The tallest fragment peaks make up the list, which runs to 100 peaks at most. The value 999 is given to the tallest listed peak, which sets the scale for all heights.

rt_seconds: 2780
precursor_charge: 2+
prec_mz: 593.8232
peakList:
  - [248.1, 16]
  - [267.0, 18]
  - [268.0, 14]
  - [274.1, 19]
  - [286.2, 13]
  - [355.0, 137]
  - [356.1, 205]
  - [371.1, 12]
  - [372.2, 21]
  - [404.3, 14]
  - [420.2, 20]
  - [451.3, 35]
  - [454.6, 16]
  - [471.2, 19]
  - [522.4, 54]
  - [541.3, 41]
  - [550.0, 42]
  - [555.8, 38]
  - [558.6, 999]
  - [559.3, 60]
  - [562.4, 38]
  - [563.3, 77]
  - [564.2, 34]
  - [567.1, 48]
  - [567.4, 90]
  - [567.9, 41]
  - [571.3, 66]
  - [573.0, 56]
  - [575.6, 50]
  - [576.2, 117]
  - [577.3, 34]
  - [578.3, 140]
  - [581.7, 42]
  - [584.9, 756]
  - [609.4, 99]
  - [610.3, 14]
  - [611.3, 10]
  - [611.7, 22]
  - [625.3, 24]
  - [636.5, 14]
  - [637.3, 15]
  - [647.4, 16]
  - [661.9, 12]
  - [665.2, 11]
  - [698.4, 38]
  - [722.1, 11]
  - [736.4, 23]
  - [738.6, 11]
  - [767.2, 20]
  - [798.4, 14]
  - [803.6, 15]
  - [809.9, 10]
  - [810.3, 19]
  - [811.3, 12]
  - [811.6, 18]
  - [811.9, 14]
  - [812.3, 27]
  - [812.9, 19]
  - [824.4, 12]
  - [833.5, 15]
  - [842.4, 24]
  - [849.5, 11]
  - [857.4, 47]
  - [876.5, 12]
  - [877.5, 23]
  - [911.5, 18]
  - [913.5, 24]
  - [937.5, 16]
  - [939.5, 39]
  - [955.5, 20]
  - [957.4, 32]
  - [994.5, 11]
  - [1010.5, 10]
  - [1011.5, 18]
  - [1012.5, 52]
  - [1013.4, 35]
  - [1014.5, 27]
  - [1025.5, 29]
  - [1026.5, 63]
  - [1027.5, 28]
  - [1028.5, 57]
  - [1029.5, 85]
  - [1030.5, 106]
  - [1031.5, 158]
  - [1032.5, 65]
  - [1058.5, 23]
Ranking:
#1 [TMTpro]-TGDGYLTR 0.90
Elemental formula: C45[13C]7H84N12[15N]2O17 | Calculated monoisotopic mass: 1185.6314 Da | Share of listed intensity explained: 23% | Bond coverage: 2 of 7 | Protein match: Calcium binding protein (KY5_7596, A0A291QMA9) | Location: 20-27 | Organism: Streptomyces formicae | Precursor neutral mass: 1185.632 Da | Residues whose order the peaks leave open: T1-D3, G4-T7
Marked peaks:
* 372.2 = y3-NH3
* 578.3 = b3
* 584.9 = prec-H2O++
* 609.4 = y5
* 610.3 = y5 M+1
* 1012.5 = b7
* 1013.4 = b7 M+1

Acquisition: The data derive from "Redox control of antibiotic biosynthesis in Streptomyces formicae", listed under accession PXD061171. The specimen is from Streptomyces formicae. Sample conditions: material: whole-cell biomass; medium: SFM agar; time: 5 days growth. Peptides were generated by digestion with trypsin. Run on Orbitrap Eclipse, fragmented with CID. MS2 resolution: low (0.5 m/z tolerance).